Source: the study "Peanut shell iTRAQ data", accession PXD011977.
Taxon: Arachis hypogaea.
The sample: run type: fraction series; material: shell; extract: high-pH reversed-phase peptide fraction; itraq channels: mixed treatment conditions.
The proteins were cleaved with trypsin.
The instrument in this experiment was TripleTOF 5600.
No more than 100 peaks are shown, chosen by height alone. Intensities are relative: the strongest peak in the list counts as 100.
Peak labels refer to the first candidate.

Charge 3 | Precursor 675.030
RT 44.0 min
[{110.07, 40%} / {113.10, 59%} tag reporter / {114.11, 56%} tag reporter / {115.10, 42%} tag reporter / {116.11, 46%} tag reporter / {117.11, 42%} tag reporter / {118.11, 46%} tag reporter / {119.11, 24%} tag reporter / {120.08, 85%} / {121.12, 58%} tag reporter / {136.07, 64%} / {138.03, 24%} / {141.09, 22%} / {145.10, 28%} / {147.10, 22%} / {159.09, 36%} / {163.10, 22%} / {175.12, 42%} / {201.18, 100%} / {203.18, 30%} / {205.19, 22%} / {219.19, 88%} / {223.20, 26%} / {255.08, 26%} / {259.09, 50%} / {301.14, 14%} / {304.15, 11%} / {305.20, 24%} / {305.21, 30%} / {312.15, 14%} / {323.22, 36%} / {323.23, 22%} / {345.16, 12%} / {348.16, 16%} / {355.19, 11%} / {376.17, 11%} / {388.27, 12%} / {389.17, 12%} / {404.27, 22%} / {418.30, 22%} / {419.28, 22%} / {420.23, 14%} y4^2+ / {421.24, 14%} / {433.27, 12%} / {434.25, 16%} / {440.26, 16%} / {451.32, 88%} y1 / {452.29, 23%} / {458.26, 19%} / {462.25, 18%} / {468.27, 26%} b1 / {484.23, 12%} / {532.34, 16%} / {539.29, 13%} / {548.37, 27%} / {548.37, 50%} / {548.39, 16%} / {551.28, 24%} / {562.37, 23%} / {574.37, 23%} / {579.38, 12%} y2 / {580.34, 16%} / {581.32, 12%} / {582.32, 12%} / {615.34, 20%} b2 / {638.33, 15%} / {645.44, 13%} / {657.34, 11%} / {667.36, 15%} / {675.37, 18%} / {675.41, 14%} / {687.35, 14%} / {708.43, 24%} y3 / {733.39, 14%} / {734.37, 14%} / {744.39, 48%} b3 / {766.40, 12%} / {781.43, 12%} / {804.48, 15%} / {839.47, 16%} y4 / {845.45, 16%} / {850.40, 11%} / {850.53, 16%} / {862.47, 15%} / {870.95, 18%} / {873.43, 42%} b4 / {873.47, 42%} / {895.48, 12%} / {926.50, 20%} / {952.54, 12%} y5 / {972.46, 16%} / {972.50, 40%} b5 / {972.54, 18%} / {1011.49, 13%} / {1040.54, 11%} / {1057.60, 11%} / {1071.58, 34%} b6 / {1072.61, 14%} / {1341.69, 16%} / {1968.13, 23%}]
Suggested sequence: [iTRAQ8plex]-YFEEVVLMEQK[iTRAQ8plex], 0.99
Calculated monoisotopic mass: 2022.0957 Da; Cleavages seen: 10 of 10; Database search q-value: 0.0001; Observed mass: 2022.068 Da; Order taken from the database: none